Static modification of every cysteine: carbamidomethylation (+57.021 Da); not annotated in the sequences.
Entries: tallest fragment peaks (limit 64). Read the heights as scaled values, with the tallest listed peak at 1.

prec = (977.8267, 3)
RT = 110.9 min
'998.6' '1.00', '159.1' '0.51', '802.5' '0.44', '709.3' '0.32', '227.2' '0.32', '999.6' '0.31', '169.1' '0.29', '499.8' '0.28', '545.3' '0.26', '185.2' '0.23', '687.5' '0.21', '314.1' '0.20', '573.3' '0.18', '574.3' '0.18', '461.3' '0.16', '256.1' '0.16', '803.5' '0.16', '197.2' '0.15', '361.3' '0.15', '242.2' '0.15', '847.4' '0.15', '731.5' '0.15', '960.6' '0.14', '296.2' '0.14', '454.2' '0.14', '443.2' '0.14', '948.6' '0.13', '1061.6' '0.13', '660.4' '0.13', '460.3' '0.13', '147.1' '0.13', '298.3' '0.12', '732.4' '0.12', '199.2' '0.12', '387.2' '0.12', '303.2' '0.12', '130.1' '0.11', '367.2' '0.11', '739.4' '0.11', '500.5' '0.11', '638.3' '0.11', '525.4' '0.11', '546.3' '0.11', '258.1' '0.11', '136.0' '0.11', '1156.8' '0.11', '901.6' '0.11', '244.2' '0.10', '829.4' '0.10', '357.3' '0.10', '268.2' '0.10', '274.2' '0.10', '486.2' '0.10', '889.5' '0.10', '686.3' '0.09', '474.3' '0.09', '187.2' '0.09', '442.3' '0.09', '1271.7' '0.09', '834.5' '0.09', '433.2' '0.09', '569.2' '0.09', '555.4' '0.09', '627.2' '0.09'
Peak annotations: 147.1 y1 +K; 361.3 y3 +TL; 474.3 y4 +L; 545.3 y5 +A; 660.4 y6 +D; 731.5 y7 +A; 802.5 y8 +A; 901.6 y9 +V; 998.6 y10 +P; 499.8 y10^2; 1156.8 y12 +GT; 1271.7 y13 +D; 274.2 b3 +DSA; 847.4 b8; 960.6 b9 +L; 130.1 y1-NH3; 242.2 y2-H2O; 185.2 b2-H2O; 256.1 b3-H2O; 569.2 b6-H2O; 829.4 b8-H2O; 159.1 imm. W; 546.3 y5 isotope; 803.5 y8 isotope; 999.6 y10 isotope
Match: DSAPESFILSDAWLQDGTPVAADALTLK
Confidence in the match: very high
Mods: none | Precursor error: +1.1 ppm | Bonds covered: 14 of 27 | Residues the ladder does not order: D1-A3, P4-I8, S10-Q15, G17-T18, T26-L27

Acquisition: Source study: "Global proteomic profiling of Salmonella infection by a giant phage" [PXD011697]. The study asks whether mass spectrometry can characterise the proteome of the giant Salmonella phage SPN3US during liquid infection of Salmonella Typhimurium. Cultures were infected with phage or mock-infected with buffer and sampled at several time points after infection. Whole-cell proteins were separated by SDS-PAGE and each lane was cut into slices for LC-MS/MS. Recorded for this sample: organism: Salmonella enterica serovar Typhimurium; material: cells; medium: M9CA medium with glucose. The sample was digested using trypsin. Acquisition was done on Orbitrap Fusion Lumos. The fragment scans are low resolution (about ±0.5 m/z).